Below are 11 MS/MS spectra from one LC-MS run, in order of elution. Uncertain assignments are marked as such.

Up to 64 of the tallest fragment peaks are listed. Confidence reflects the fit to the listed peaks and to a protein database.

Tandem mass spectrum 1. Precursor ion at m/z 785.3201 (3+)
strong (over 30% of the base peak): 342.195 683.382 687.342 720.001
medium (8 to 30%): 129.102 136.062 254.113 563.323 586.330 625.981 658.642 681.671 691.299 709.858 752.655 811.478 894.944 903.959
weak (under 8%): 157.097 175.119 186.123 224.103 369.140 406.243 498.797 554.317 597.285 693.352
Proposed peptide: S(ph)PSDAGKS(ph)S(ph)GDEGKKPPSGIGR
ID confidence: 45%
Competing matches: SPS(ph)DAGKS(ph)S(ph)GDEGKKPPSGIGR, probability 20%; S(ph)PS(ph)DAGKS(ph)SGDEGKKPPSGIGR, probability 5%; S(ph)PS(ph)DAGKSS(ph)GDEGKKPPSGIGR, probability 5%; none of these, probability 25%
Fragment annotation, assuming the first: 175.119 -> y1; 586.330 -> y6; 683.382 -> y7; 342.195 -> y7 2+; 811.478 -> y8; 406.243 -> y8 2+; 498.797 -> y10 2+; 563.323 -> y11 2+; 554.317 -> y11-H2O 2+; 254.113 -> b3-H3PO4; 369.140 -> b4-H3PO4; 752.655 -> prec-H3PO4 3+; 186.123 -> internal GK

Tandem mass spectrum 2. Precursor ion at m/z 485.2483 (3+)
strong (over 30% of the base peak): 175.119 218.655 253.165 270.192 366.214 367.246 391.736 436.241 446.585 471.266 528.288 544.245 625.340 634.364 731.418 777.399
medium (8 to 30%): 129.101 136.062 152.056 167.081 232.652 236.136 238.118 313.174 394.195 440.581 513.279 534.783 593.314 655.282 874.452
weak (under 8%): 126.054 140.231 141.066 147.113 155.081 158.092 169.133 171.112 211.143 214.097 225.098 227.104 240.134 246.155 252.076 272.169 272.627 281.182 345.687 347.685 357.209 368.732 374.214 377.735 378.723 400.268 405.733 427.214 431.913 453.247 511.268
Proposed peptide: LRPPPTS(ph)PGPQAR
ID confidence: 90%
Competing matches: LRPPPT(ph)SPGPQAR, probability 5%
Chemical formula: C60H101N20O20P | Theoretical neutral mass: 1452.7239 Da
Fragment annotation, assuming the first: 175.119 -> y1; 246.155 -> y2; 374.214 -> y3; 471.266 -> y4; 236.136 -> y4 2+; 528.288 -> y5; 625.340 -> y6; 313.174 -> y6 2+; 544.245 -> y10 2+; 270.192 -> b2; 367.246 -> b3; 232.652 -> b4 2+; 158.092 -> y1-NH3; 347.685 -> y7-H3PO4 2+; 253.165 -> b2-NH3; 731.418 -> b7-H3PO4; 366.214 -> b7-H3PO4 2+; 155.081 -> internal PG

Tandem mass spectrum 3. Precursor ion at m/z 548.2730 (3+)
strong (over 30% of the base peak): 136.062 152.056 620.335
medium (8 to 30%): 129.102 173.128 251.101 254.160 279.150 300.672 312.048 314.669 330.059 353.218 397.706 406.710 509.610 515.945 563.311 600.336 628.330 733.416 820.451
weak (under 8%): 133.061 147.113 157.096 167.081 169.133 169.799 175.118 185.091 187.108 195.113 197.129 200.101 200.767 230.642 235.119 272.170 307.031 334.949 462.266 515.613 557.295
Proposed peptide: PRPHS(ph)APSLGTSSLR
ID confidence: 99%
Chemical formula: C66H112N23O24P | Theoretical neutral mass: 1641.7988 Da
Fragment annotation: 175.118 -> y1; 462.266 -> y4; 563.311 -> y5; 620.335 -> y6; 733.416 -> y7; 820.451 -> y8; 254.160 -> b2; 557.295 -> b5-H3PO4; 279.150 -> b5-H3PO4 2+; 628.330 -> b6-H3PO4; 314.669 -> b6-H3PO4 2+; 406.710 -> b8-H3PO4 2+; 515.613 -> prec-H3PO4 3+; 515.945 -> prec-H3PO4 3+ M+1

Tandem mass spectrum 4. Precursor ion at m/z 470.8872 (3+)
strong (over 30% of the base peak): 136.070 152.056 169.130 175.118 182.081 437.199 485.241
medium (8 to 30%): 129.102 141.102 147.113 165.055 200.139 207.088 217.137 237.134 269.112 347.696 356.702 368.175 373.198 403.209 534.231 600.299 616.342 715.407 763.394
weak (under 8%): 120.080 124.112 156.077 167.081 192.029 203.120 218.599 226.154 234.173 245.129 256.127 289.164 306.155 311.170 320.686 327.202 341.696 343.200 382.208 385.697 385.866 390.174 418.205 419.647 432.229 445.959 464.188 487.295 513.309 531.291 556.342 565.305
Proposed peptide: IMVHS(ph)PTKPASY
ID confidence: 99%
Chemical formula: C60H96N15O20PS | Theoretical neutral mass: 1409.6414 Da
Fragment annotation: 182.081 -> y1; 269.112 -> y2; 437.199 -> y4; 565.305 -> y5; 763.394 -> y7; 382.208 -> y7 2+; 534.231 -> y9 2+; 245.129 -> b2; 373.198 -> y7-H2O 2+; 485.241 -> y9-H3PO4 2+; 600.299 -> y11-H3PO4 2+; 217.137 -> a2; 256.127 -> internal PAS; 327.202 -> internal PTK; 368.175 -> internal MVH

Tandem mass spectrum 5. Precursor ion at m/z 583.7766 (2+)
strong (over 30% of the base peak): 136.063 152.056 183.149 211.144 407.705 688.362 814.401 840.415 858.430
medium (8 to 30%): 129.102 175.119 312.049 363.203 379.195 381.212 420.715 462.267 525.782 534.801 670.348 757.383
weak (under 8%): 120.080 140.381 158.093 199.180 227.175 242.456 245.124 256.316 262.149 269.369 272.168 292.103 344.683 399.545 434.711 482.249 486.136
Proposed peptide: PLTS(ph)PESLSR
ID confidence: 99%
Chemical formula: C46H80N13O20P | Theoretical neutral mass: 1165.5380 Da
Fragment annotation: 175.119 -> y1; 262.149 -> y2; 462.267 -> y4; 688.362 -> y6; 344.683 -> y6 2+; 211.144 -> b2; 158.093 -> y1-NH3; 245.124 -> y2-NH3; 670.348 -> y6-H2O; 757.383 -> y7-H3PO4; 379.195 -> y7-H3PO4 2+; 858.430 -> y8-H3PO4; 381.212 -> b4-H3PO4; 183.149 -> a2

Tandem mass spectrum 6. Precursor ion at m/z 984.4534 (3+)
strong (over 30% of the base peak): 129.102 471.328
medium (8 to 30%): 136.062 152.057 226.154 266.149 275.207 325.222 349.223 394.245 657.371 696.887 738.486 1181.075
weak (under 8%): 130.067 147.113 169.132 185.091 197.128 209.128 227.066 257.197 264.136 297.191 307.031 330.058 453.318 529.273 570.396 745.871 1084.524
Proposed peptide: KPPAPPS(ph)PVQSQS(ph)PSTNWS(ph)PAVPVKK
ID confidence: 55%
Competing matches: KPPAPPS(ph)PVQSQS(ph)PS(ph)TNWSPAVPVKK, probability 10%; KPPAPPS(ph)PVQS(ph)QSPSTNWS(ph)PAVPVKK, probability 10%; none of these, probability 25%
Fragment annotation, assuming the first: 147.113 -> y1; 275.207 -> y2; 471.328 -> y4; 570.396 -> y5; 738.486 -> y7; 745.871 -> y13 2+; 226.154 -> b2; 394.245 -> b4; 129.102 -> y1-H2O; 257.197 -> y2-H2O; 453.318 -> y4-H2O; 696.887 -> y13-H3PO4 2+; 209.128 -> b2-NH3; 657.371 -> b7-H3PO4; 169.132 -> internal PV-CO; 185.091 -> internal PS; 197.128 -> internal PV; 266.149 -> internal PPA; 325.222 -> internal PVK

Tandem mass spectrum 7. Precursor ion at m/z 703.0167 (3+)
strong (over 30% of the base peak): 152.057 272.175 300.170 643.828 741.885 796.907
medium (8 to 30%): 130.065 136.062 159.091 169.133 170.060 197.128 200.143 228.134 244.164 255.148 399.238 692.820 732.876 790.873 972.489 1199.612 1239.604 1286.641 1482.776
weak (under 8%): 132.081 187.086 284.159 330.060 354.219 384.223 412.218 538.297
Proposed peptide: WIVQPVSGAVYDRPGAS(ph)PK
ID confidence: 98%
Chemical formula: C93H144N25O29P | Theoretical neutral mass: 2106.0299 Da
Fragment annotation: 244.164 -> y2; 692.820 -> y13 2+; 790.873 -> y15 2+; 300.170 -> b2; 399.238 -> b3; 384.223 -> y4-H3PO4; 538.297 -> y6-H3PO4; 972.489 -> y9-H3PO4; 1199.612 -> y12-H3PO4; 1286.641 -> y13-H3PO4; 643.828 -> y13-H3PO4 2+; 1482.776 -> y15-H3PO4; 741.885 -> y15-H3PO4 2+; 272.175 -> a2; 169.133 -> internal PV-CO; 197.128 -> internal PV; 228.134 -> internal VQ; 284.159 -> internal PVS; 412.218 -> internal QPVS; 159.091 -> imm W

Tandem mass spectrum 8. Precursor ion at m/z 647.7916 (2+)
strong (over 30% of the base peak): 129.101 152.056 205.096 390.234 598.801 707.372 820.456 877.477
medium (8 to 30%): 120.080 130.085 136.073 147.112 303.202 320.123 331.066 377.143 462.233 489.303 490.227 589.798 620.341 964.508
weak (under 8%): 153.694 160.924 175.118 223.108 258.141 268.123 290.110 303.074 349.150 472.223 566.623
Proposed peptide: S(ph)YSGLSMVSGVK
ID confidence: 99%
Chemical formula: C52H88N13O21PS | Theoretical neutral mass: 1293.5676 Da
Fragment annotation: 147.112 -> y1; 303.202 -> y3; 390.234 -> y4; 489.303 -> y5; 620.341 -> y6; 707.372 -> y7; 820.456 -> y8; 877.477 -> y9; 964.508 -> y10; 331.066 -> b2; 129.101 -> y1-H2O; 130.085 -> y1-NH3; 320.123 -> b3-H3PO4; 377.143 -> b4-H3PO4; 490.227 -> b5-H3PO4; 303.074 -> a2; 598.801 -> prec-H3PO4 2+

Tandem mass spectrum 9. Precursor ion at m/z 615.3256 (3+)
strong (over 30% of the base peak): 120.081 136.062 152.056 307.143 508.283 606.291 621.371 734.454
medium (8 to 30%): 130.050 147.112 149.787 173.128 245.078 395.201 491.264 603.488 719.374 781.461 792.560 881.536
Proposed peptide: SGLHIIIFDEIDAIC(cam)K
ID confidence: 99%
Chemical formula: C83H134N20O25S | Theoretical neutral mass: 1842.9550 Da
Fragment annotation: 147.112 -> y1; 307.143 -> y2; 491.264 -> y4; 606.291 -> y5; 719.374 -> y6; 395.201 -> b4; 508.283 -> b5; 621.371 -> b6; 734.454 -> b7; 245.078 -> internal DE; 120.081 -> imm F

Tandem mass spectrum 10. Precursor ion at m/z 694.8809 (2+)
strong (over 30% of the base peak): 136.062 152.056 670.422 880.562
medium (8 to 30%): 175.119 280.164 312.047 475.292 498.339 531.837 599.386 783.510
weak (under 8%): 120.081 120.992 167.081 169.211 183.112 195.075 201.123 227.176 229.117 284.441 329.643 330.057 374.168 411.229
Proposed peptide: LDLS(ph)PLATPIIR
ID confidence: 99%
Chemical formula: C60H106N15O20P | Theoretical neutral mass: 1387.7476 Da
Fragment annotation: 175.119 -> y1; 498.339 -> y4; 599.386 -> y5; 670.422 -> y6; 783.510 -> y7; 880.562 -> y8; 229.117 -> b2; 475.292 -> y9-H3PO4 2+; 531.837 -> y10-H3PO4 2+; 411.229 -> b4-H3PO4; 201.123 -> a2; 227.176 -> internal II

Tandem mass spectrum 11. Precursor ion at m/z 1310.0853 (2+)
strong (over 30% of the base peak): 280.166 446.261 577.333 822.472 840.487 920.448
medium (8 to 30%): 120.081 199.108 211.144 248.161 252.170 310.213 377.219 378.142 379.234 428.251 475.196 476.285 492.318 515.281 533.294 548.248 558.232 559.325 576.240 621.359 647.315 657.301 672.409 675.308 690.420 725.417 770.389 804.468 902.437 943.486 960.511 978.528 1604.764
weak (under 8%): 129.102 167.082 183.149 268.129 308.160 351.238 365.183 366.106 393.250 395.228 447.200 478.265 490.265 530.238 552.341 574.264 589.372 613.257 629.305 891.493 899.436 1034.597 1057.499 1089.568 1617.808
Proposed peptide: TPS(ph)PLVLEGTIEQSS(ph)PPLS(ph)PTTK
ID confidence: 65%
Competing matches: TPS(ph)PLVLEGT(ph)IEQSSPPLS(ph)PTTK, probability 15%; TPS(ph)PLVLEGTIEQS(ph)SPPLS(ph)PTTK, probability 15%
Fragment annotation, assuming the first: 248.161 -> y2; 446.261 -> y4; 613.257 -> y5; 920.448 -> y8; 199.108 -> b2; 366.106 -> b3; 576.240 -> b5; 675.308 -> b6; 129.102 -> y1-H2O; 428.251 -> y4-H2O; 515.281 -> y5-H3PO4; 725.417 -> y7-H3PO4; 822.472 -> y8-H3PO4; 902.437 -> y8-H2O; 1604.764 -> y15-H3PO4; 268.129 -> b3-H3PO4; 365.183 -> b4-H3PO4; 478.265 -> b5-H3PO4; 558.232 -> b5-H2O; 577.333 -> b6-H3PO4; 657.301 -> b6-H2O; 690.420 -> b7-H3PO4; 770.389 -> b7-H2O; 899.436 -> b8-H2O; 1057.499 -> b10-H2O; 548.248 -> a5; 647.315 -> a6; 183.149 -> internal PL-CO; 211.144 -> internal PL; 310.213 -> internal PLV; 378.142 -> internal S(ph)PL; 475.196 -> internal PS(ph)PL; 552.341 -> internal PLVLE; 574.264 -> internal PS(ph)PLV

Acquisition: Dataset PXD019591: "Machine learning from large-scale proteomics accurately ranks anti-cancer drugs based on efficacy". Species sampled: Homo sapiens. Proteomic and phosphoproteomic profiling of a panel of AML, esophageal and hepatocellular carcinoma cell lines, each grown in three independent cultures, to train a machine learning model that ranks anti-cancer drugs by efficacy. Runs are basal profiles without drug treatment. For digestion, trypsin was used. Run on Q Exactive Plus.